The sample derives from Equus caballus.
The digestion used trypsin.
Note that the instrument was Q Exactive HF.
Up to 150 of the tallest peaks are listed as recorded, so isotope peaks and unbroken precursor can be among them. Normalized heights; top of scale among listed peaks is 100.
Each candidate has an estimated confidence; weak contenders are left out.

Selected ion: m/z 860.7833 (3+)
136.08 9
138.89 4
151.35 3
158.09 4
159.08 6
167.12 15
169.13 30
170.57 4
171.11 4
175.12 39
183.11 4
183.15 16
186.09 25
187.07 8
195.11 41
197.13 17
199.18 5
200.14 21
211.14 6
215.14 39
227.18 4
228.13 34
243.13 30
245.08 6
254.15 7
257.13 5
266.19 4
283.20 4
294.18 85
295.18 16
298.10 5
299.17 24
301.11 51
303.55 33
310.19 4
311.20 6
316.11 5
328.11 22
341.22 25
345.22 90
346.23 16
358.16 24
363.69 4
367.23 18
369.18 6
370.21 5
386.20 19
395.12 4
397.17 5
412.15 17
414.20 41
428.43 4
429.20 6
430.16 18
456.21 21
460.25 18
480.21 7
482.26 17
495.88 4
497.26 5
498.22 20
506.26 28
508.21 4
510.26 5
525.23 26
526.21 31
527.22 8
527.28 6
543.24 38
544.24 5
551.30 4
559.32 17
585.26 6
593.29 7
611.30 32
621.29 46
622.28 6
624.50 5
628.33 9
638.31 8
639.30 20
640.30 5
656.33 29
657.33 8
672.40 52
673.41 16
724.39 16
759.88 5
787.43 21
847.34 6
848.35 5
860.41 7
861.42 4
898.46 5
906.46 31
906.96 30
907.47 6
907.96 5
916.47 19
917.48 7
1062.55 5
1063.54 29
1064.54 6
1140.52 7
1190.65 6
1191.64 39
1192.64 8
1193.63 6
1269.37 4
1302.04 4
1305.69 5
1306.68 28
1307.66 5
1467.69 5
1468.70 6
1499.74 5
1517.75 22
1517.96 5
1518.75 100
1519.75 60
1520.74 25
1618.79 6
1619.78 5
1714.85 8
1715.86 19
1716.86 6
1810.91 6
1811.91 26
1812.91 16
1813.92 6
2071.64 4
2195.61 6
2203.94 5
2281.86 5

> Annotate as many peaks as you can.
y1-17	158.09
int. DA-28	159.08
int. PP-28	167.12
int. PV-28	169.13
int. AV	171.11
y1	175.12
int. IP-28	183.15
int. AN	186.09
int. DA	187.07
int. PP	195.11
int. PV	197.13
int. LI-28	199.18
int. NL-28	200.14
int. IP	211.14
a2	215.14
int. LI	227.18
int. NL	228.13
b2	243.13
int. ED	245.08
int. PPV	294.18
int. PPV iso1	295.18
int. EDA-18	298.10
int. ANL	299.17
int. DAN	301.11
int. EDA	316.11
int. PDD	328.11
int. NLI	341.22
y3	345.22
y3 iso1	346.23
b3	358.16
int. DANL	414.20
b4	429.20
int. EDAN	430.16
int. PDDK	456.21
y4	460.25
int. PPVPD	506.26
b5-18	525.23
b5-17	526.21
b5-17 iso1	527.22
b5	543.24
b5 iso1	544.24
y5	559.32
int. PPVPDD	621.29
a6	628.33
b6-18	638.31
b6-17	639.30
b6-17 iso1	640.30
b6	656.33
b6 iso1	657.33
y6	672.40
y6 iso1	673.41
y13^2	759.88
y7	787.43
y8-18	898.46
y16^2	906.46
y16^2 iso1	906.96
y16^2 iso2	907.47
y8	916.47
y8 iso1	917.48
y9	1063.54
y9 iso1	1064.54
y10	1191.64
y10 iso1	1192.64
y10 iso2	1193.63
y11	1306.68
y13	1518.75
y13 iso1	1519.75
y15	1714.85
y16	1811.91
y16 iso1	1812.91
y16 iso2	1813.92

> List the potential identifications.
IEDANLIPPVPDDKFQ(+0.98)DLVDAVR
Conf.: 0.99
Alternative assignments: none

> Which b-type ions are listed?
b2, b3, b4, b5 and b6.

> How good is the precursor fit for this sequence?
Error +6.3 ppm vs. calculated m/z 860.7779.

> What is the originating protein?
Thrombospondin-1 (THBS1, F6YR34), residues 47 to 69.